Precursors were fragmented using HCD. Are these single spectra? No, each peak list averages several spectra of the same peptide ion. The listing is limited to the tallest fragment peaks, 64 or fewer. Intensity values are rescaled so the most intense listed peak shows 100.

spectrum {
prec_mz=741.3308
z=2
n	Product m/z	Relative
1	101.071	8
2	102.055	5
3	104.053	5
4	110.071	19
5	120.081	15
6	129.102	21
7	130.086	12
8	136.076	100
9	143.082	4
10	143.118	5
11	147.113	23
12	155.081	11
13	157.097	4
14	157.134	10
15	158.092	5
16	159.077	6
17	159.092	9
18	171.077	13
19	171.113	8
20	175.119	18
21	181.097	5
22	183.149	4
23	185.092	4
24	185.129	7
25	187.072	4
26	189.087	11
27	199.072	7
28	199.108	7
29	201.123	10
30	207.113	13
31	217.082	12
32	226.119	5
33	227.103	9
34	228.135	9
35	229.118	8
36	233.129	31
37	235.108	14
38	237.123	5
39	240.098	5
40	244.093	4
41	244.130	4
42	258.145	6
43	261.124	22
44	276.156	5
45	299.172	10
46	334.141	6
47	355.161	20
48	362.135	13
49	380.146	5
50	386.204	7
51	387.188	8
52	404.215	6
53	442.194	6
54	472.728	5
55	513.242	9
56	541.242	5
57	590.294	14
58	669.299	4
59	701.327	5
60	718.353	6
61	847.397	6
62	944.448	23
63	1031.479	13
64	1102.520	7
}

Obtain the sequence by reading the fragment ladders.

Given a precursor m/z of 741.3308 and a charge of 2+, the neutral mass equals 1480.647 Da.

Starting from water plus a proton (19.018), the y series reads from the C-terminus:
y1 147.113: +128.095 = K
y2 276.156: +129.043 = E
y3 404.215: +128.059 = Q
y4 590.294: +186.079 = W
y5 718.353: +128.059 = Q
y6 847.397: +129.044 = E
y7 944.448: +97.051 = P
y8 1031.479: +87.031 = S
y9 1102.520: +71.041 = A
From: last y ion; to: whole peptide (MH+); difference: 379.13 = unidentified residues

b ladder (N-terminus first), start = proton (1.007):
b2 217.082: +216.075 = a gap, perhaps C + L/I, or D + T, or E + S
b3 380.146: +163.064 = Y

Together the steps give [216.075 Da]YASPEQWQEK, with each open stretch written as its mass.

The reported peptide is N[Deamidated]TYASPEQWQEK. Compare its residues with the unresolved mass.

N[Deamidated]T weighs 216.075, for the gap of 216.075.
Calculated mass 1480.647 Da; observed 1480.647 Da.

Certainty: 99%
Peak identities:
- imm. Q, 101.071
- imm. E, 102.055
- y1-H2O, 129.102
- y1-NH3, 130.086
- imm. Y, 136.076
- y1, 147.113
- int(SP-CO), 157.097
- int(AS), 159.077
- imm. W, 159.092
- int(SP), 185.092
- a2, 189.087
- b2-H2O, 199.072
- int(PE-CO), 199.108
- int(YA-CO), 207.113
- b2, 217.082
- int(PE), 227.103
- int(YA), 235.108
- y2-H2O, 258.145
- y2, 276.156
- int(PEQ), 355.161
- b3-H2O, 362.135
- b3, 380.146
- y3-H2O, 386.204
- y3-NH3, 387.188
- y3, 404.215
- int(SPEQ), 442.194
- y7 2+, 472.728
- int(PEQW), 541.242
- y4, 590.294
- int(PEQWQ), 669.299
- y5-NH3, 701.327
- y5, 718.353
- y6, 847.397
- y7, 944.448
- y8, 1031.479
- y9, 1102.520